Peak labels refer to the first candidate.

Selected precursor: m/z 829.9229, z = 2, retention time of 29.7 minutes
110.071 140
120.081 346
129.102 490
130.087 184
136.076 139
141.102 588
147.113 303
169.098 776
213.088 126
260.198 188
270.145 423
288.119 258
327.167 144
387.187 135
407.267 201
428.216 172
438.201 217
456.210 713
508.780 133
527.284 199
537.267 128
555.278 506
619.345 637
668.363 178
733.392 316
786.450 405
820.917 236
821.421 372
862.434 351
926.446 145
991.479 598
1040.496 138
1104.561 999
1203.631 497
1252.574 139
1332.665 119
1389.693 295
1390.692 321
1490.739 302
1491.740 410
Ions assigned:
- y1, 147.113
- y2, 260.198
- y3, 407.267
- y5, 619.345
- y6, 733.392
- y7, 862.434
- y8, 991.479
- y9, 1104.561
- y10, 1203.631
- y11, 1332.665
- y12, 1389.693
- y13, 1490.739
- b2, 169.098
- b3, 270.145
- b4, 327.167
- b5, 456.210
- b6, 555.278
- b7, 668.363
- b9, 926.446
- b10, 1040.496
- b12, 1252.574
- y1-H2O, 129.102
- y1-NH3, 130.087
- b5-H2O, 438.201
- b6-H2O, 537.267
- a2, 141.102
- a5, 428.216
- a6, 527.284
- precursor-H2O 2+, 820.917
- int. PD, 213.088
- int. TGE, 288.119
- int. TGEV, 387.187
- imm(F), 120.081
- precursor-H2O 2+ 13C, 821.421
- y12 13C, 1390.692
- y13 13C, 1491.740
Top hit: PATGEVLEENPDFLK
Match confidence: 99%
Other possibilities: nothing close
Mods: none
Chemical formula: C74H115N17O26
Calculated monoisotopic mass: 1657.8199 Da
Backbone bonds with an ion: 12 of 14
Organism: Methanococcus maripaludis
Cleavage: one end was not made by the enzyme
Residues whose order the peaks leave open: P1-A2, P11-D12

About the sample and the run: The study covers Nitratidesulfovibrio vulgaris str. Hildenborough and Methanococcus maripaludis S2. The sample: treatment: monoculture; material: whole cells; medium: CCMA medium, anaerobic, 37 °C; time: stationary phase. Digested with trypsin. Instrument and fragmentation method: Orbitrap Exploris 480, HCD.